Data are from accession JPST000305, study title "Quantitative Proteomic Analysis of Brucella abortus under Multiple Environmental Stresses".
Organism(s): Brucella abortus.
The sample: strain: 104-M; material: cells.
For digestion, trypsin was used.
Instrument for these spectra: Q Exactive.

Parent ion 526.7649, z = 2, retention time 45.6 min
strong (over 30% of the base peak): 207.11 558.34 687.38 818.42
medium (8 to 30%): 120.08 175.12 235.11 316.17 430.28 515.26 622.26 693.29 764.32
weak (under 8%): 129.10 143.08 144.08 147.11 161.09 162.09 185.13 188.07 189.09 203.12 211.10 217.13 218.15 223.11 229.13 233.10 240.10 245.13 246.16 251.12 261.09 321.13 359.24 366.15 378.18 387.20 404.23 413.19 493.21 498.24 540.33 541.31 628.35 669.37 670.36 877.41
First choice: SFMEQALAR
ID confidence: 0.99
Alternative assignments: none close
Formula: C45H73N13O14S | Intensity explained: 72% | Bonds covered: 7 of 8 | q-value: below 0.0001 | Protein match: Penicillin-binding protein 1A (BruAb1_0926, Q57DJ4) | Position in protein: 731-739 | Measured neutral mass: 1051.515 Da | Residues the ladder does not order: S1-F2
What each peak is: imm F = 120.08; y1 = 175.12; int. AL = 185.13; a2 = 207.11; y2-NH3 = 229.13; int. ME-CO = 233.10; b2 = 235.11; y2 = 246.16; int. ME = 261.09; y3 = 359.24; b3 = 366.15; y4 = 430.28; y5-NH3 = 541.31; y5 = 558.34; y6-H2O = 669.37; y6-NH3 = 670.36; y6 = 687.38; y7 = 818.42
Probably mixed in: STPFAAQIAAEDC(+57.02)AK [z=3] - y1 = 147.11; b2 = 189.09; y2 = 218.15; y3 = 378.18; y4 = 493.21; y6 = 693.29; y7 = 764.32; y8 = 877.41